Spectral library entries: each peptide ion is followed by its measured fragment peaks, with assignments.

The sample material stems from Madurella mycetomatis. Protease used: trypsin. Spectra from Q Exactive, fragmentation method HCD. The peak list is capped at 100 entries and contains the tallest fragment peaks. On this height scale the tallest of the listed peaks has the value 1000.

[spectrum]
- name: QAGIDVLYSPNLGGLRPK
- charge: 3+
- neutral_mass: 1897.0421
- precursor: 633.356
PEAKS
143.118 <297> <GI-CO internal>,
147.113 <80> <y1>,
154.098 <88>,
155.081 <193>,
157.061 <136>,
159.091 <86>,
167.081 <139> <SP-H2O internal>,
169.097 <110>,
171.113 <102> <GI internal>,
172.108 <115> <a2>,
173.092 <73>,
173.129 <316>,
175.119 <94>,
183.076 <156> <b2-NH3>,
183.113 <60>,
184.108 <104> <PN-CO internal>,
185.092 <111> <SP internal>,
185.165 <114> <VL-CO internal>,
187.087 <80>,
187.107 <224> <DV-CO internal>,
200.103 <119> <b2>,
200.139 <143> <NL-CO internal>,
201.123 <155> <ID-CO internal>,
204.135 <114>,
212.103 <487> <PN internal>,
213.160 <116> <VL internal>,
215.102 <247> <DV internal>,
223.107 <68>,
228.134 <126> <NL internal>,
229.117 <82> <ID internal>,
239.114 <63> <b3-H2O>,
242.150 <86> <AGI internal>,
244.165 <160> <y2>,
246.127 <113>,
249.160 <137> <LY-CO internal>,
259.093 <68>,
270.123 <146>,
277.154 <110> <LY internal>,
280.107 <90>,
286.139 <286> <GID internal>,
288.134 <310>,
298.118 <253>,
316.130 <376>,
319.160 <107>,
325.186 <469> <PNL internal>,
328.188 <98> <IDV internal>,
352.198 <80> <b4-H2O>,
353.182 <178> <b4-NH3>,
357.176 <89> <AGID internal>,
369.191 <61>,
384.186 <72>,
384.233 <152> <GGLR internal>,
397.203 <70>,
400.264 <62> <y3>,
415.200 <105>,
428.253 <77>,
432.243 <105>,
456.248 <75>,
467.225 <529> <b5-H2O>,
467.780 <63> <y9-NH3²⁺>,
468.215 <311> <b5-NH3>,
468.275 <65>,
476.290 <209> <y9²⁺>,
497.319 <89>,
499.299 <113>,
508.289 <75>,
513.344 <82> <y4>,
539.281 <63>,
566.293 <306> <b6-H2O>,
570.372 <194> <y5>,
584.307 <87> <b6>,
600.336 <224>,
606.284 <61>,
610.367 <111> <y6-NH3>,
627.394 <921> <y6>,
637.328 <117>,
666.398 <74>,
679.378 <326> <b7-H2O>,
736.396 <98>,
740.485 <362> <y7>,
802.428 <75>,
807.434 <156>,
814.452 <83>,
823.474 <108>,
837.494 <200> <y8-NH3>,
842.435 <100> <b8-H2O>,
854.522 <316> <y8>,
865.489 <89>,
910.527 <65>,
934.549 <169> <y9-NH3>,
936.479 <127>,
951.572 <1000> <y9>,
1021.572 <139> <y10-NH3>,
1037.565 <61>,
1038.602 <458> <y10>,
1065.521 <72>,
1184.655 <67> <y11-NH3>,
1201.667 <311> <y11>,
1332.131 <80>,
1604.290 <64>
Confidence: 99%

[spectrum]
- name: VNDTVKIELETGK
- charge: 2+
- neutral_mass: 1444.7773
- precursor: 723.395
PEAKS
147.113 <422> <y1>,
159.092 <125>,
159.539 <59>,
167.080 <60>,
169.098 <384>,
170.060 <98>,
172.090 <51>,
173.128 <140>,
175.119 <249>,
185.092 <92>,
186.123 <349> <a2>,
187.071 <114>,
187.108 <75> <y2-NH3>,
197.092 <227> <b2-NH3>,
199.072 <76> <DT-H2O internal>,
201.211 <69>,
202.080 <63> <ND-CO internal>,
204.134 <758> <y2>,
212.066 <70>,
214.119 <477> <b2>,
215.140 <139> <IE-CO internal>,
216.101 <90>,
217.083 <225> <DT internal>,
227.103 <99>,
228.170 <78> <VK internal>,
230.077 <350> <ND internal>,
234.145 <82>,
243.133 <367> <IE internal>,
261.158 <77>,
269.162 <90>,
285.579 <66>,
298.139 <169>,
299.100 <75>,
305.182 <1000> <y3>,
313.115 <422> <NDT-H2O internal>,
329.145 <412> <b3>,
331.124 <122> <NDT internal>,
332.123 <96>,
367.163 <134>,
372.178 <87> <ELE internal>,
395.156 <243>,
398.207 <119>,
412.182 <729> <b4-H2O>,
413.171 <170> <b4-NH3>,
416.214 <188> <y4-H2O>,
430.195 <455> <b4>,
431.193 <105>,
434.223 <280> <y4>,
459.267 <110> <y8²⁺>,
491.323 <84>,
529.268 <96> <b5>,
538.103 <94>,
546.286 <103>,
547.306 <410> <y5>,
555.289 <147>,
566.779 <97>,
571.346 <101>,
599.331 <103>,
603.314 <128>,
613.357 <191>,
658.344 <119> <y6-H2O>,
673.856 <172> <y12²⁺>,
676.347 <652> <y6>,
705.388 <97>,
733.369 <104>,
752.421 <105> <b7-H2O>,
763.625 <104>,
770.436 <230> <b7>,
771.426 <311> <y7-H2O>,
789.434 <712> <y7>,
800.415 <128>,
821.881 <96>,
899.495 <224> <b8>,
901.517 <127>,
917.530 <878> <y8>,
942.496 <138>,
1016.587 <150> <y9>,
1195.517 <105>,
1346.754 <122>
Confidence: 99%

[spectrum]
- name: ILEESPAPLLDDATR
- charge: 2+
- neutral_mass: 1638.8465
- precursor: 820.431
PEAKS
155.082 <79>,
159.091 <92>,
166.086 <168>,
169.098 <68> <PA internal>,
173.128 <59>,
175.119 <176> <y1>,
183.149 <132> <PL-CO internal>,
185.092 <124> <SP internal>,
197.129 <63>,
199.180 <438> <a2>,
201.124 <138>,
211.145 <134> <PL internal>,
226.117 <135>,
227.175 <265> <b2>,
243.132 <185> <LE internal>,
246.093 <68>,
247.110 <77>,
259.093 <133> <EE internal>,
272.045 <78>,
328.113 <159> <EES-H2O internal>,
346.124 <112> <EES internal>,
347.204 <323> <y3>,
354.436 <72>,
441.193 <119>,
450.742 <117> <y8²⁺>,
462.228 <331> <y4>,
506.252 <97>,
577.256 <113> <y5>,
667.287 <94>,
699.352 <240>,
736.392 <99>,
900.479 <593> <y8>,
971.530 <115>,
1068.568 <1000> <y10>,
1155.584 <349>,
1156.607 <186>,
1223.646 <102>,
1266.639 <113> <y12-H2O>,
1267.661 <110>,
1284.647 <171> <y12>,
1414.693 <142>,
1535.631 <98>
Confidence: 99%

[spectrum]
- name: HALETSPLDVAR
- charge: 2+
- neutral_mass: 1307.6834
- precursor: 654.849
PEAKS
147.113 <59>,
147.767 <24>,
154.050 <23>,
157.133 <31> <AL-CO internal>,
158.092 <60> <y1-NH3>,
164.082 <76>,
166.061 <37>,
171.077 <39> <TS-H2O internal>,
173.129 <22>,
175.119 <246> <y1>,
177.846 <23>,
181.108 <573> <a2>,
183.149 <39> <PL-CO internal>,
185.129 <48> <AL internal>,
189.087 <81> <TS internal>,
192.076 <36>,
201.124 <43>,
201.141 <29>,
205.939 <25>,
209.103 <1000> <b2>,
211.144 <47> <PL internal>,
213.934 <31>,
217.082 <104>,
219.149 <94>,
229.129 <34> <y2-NH3>,
242.713 <31>,
246.157 <36> <y2>,
247.146 <42>,
294.181 <111>,
304.177 <455> <b3-H2O>,
322.188 <105> <b3>,
326.173 <213> <PLD internal>,
328.196 <42> <y3-NH3>,
333.635 <31>,
345.224 <566> <y3>,
360.203 <45>,
362.171 <128>,
397.246 <39>,
409.207 <77>,
416.133 <36>,
425.239 <50> <PLDV internal>,
443.229 <60> <y4-NH3>,
451.228 <60> <b4>,
556.284 <63>,
573.342 <42> <y5>,
639.304 <40> <b6>,
646.825 <35>,
659.345 <62>,
670.385 <200> <y6>,
757.419 <187> <y7>,
841.433 <42> <y8-NH3>,
858.469 <358> <y8>,
859.459 <164>,
969.505 <86> <y9-H2O>,
987.511 <258> <y9>,
1064.019 <47>,
1075.426 <47>,
1083.582 <62>,
1100.593 <849> <y10>,
1171.633 <472> <y11>
Confidence: 99%